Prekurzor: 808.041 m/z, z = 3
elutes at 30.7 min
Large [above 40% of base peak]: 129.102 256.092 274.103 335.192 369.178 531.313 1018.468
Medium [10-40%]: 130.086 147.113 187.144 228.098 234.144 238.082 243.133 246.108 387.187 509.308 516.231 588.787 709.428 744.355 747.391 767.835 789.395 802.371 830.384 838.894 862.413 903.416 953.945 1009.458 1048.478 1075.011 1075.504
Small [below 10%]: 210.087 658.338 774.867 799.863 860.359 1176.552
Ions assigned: y1-18 at 129.102, y1-17 at 130.086, y1 at 147.113, y2 at 234.144, internal IE at 243.133, a3 at 246.108, b3-18 at 256.092, b3 at 274.103, y3 at 335.192, b4-18 at 369.178, b4 at 387.187, b5 at 516.231, y5 at 531.313, y11^2+ at 588.787, y7 at 747.391, y14^2+ at 774.867, p-17^3+ at 802.371, y15-17^2+ at 830.384, y15^2+ at 838.894, y8 at 862.413, y16^2+ at 903.416, y17^2+ at 953.945, y18-18^2+ at 1009.458, y18^2+ at 1018.468, y10 at 1048.478, y19^2+ at 1075.011, y19^2+ M+1 at 1075.504
What it could be:
* (fo)-GSTIETEQKEDKGEDSEPVTSK (prob. 0.90)
Modified residues: formylation on the N-terminus
Cleavages seen: 14 of 21
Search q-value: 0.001
Organism: Homo sapiens
Residues whose order the peaks leave open: G1-T3, K9-D11, G13-E14, S16-E17, P18-V19

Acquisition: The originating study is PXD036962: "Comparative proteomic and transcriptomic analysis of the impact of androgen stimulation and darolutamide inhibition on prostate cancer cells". The sample originates from Homo sapiens. The sample: strain: VCaP; material: prostate cancer cell line. Proteins were subjected to digestion with trypsin. For these measurements the instrument was Q Exactive Plus and fragmentation was done by HCD.